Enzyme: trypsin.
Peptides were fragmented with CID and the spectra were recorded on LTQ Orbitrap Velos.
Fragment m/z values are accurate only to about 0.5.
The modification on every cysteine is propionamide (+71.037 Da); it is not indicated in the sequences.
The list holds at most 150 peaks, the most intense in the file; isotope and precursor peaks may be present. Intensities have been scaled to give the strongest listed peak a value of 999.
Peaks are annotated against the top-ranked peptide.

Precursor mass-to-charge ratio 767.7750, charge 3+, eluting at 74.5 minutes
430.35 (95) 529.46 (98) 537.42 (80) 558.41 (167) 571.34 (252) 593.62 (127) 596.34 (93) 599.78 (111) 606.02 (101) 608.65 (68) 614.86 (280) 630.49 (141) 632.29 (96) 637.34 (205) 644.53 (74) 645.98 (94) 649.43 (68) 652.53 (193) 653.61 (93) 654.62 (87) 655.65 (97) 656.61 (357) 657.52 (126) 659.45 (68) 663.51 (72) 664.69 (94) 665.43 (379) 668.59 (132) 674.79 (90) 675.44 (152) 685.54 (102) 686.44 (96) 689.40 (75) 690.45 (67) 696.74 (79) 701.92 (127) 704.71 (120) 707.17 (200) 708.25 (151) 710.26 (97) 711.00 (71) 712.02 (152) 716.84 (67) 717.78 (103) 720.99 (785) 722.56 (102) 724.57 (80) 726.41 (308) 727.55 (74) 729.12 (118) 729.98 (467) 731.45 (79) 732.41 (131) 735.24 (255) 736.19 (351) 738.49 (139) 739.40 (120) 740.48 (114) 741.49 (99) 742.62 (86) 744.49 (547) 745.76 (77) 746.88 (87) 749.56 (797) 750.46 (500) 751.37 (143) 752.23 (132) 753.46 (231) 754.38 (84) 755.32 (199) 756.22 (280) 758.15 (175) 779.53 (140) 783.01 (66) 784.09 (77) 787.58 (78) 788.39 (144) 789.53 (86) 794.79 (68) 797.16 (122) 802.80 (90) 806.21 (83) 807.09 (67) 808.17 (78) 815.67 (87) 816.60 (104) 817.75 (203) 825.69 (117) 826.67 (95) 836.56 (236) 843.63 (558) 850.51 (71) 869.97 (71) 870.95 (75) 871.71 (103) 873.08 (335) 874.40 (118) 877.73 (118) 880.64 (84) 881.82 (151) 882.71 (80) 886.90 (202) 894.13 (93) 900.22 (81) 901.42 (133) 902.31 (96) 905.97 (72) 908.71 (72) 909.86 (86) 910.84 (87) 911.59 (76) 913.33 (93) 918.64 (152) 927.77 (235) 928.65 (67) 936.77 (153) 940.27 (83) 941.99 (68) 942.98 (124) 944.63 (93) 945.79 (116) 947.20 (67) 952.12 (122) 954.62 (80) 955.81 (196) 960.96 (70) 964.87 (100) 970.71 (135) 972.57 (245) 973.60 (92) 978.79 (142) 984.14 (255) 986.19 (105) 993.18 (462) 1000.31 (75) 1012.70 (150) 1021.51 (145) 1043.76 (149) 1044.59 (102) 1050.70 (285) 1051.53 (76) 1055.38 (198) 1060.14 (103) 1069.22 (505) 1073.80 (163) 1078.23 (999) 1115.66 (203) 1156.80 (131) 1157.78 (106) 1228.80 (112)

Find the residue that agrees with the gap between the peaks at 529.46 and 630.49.
The residue matching the gap of 101.03 is threonine (T), residue mass 101.05.

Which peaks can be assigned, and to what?
430.35  y4
529.46  y5
630.49  y6
843.63  y8
972.57  y9
537.42  y10²⁺
1115.66  b9
1228.80  b10
614.86  b10²⁺
665.43  b11²⁺
729.98  b12²⁺
836.56  b14²⁺
936.77  b16²⁺
993.18  b17²⁺
1078.23  b19²⁺
954.62  y9-H2O
649.43  y12-H2O²⁺
726.41  b6-H2O
656.61  b11-H2O²⁺
720.99  b12-H2O²⁺
1069.22  b19-H2O²⁺
744.49  y7 or b6
779.53  y14²⁺ or b13²⁺
727.55  b6-H2O isotope
973.60  y9 isotope

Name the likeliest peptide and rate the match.
1) LTIRPYELELTEVNTVLGLK: 99%

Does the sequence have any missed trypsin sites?
It has none.

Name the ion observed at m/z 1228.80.
The m/z 1228.80 peak is b10, meaning the first 10 residues (LTIRPYELEL), charge 1+.